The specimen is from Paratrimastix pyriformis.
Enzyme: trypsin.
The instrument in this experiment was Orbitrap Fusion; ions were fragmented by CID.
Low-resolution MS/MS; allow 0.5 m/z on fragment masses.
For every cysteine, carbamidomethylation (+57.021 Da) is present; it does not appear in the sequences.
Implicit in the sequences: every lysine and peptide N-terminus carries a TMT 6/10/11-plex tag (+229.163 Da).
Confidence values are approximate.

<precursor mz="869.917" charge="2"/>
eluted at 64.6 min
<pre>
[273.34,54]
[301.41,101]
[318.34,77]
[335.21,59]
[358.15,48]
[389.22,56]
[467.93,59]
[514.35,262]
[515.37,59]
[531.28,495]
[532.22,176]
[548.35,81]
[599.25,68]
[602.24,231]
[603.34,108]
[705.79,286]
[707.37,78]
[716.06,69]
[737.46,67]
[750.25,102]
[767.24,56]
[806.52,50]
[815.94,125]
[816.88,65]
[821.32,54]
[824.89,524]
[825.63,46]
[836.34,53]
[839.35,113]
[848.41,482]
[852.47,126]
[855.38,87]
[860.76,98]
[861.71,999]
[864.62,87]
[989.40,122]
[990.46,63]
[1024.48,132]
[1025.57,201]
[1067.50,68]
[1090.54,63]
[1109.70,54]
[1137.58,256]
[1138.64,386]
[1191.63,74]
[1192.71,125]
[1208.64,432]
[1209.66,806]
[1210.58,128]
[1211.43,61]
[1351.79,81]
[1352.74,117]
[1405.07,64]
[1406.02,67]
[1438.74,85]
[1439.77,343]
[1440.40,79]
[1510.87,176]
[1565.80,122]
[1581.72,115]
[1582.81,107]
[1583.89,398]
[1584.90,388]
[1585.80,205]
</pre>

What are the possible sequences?
ASCTTNCLAPVCR [0.99]

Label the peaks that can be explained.
- a1, 273.34
- b1, 301.41
- y2, 335.21
- y6²⁺, 358.15
- y4-NH3, 514.35
- y4-NH3 13C, 515.37
- y4, 531.28
- y4 13C, 532.22
- b3, 548.35
- y5, 602.24
- y5 13C, 603.34
- b5, 750.25
- p-H2O²⁺, 860.76
- y8, 989.40
- y8 13C, 990.46
- b7, 1024.48
- y9, 1090.54
- b8, 1137.58
- b9, 1208.64
- y11, 1351.79
- y12, 1438.74

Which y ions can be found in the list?
y2, y4, y5, y6, y8, y9, y11 and y12.

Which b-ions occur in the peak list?
b1, b3, b5, b7, b8 and b9.

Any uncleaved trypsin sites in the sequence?
No missed sites.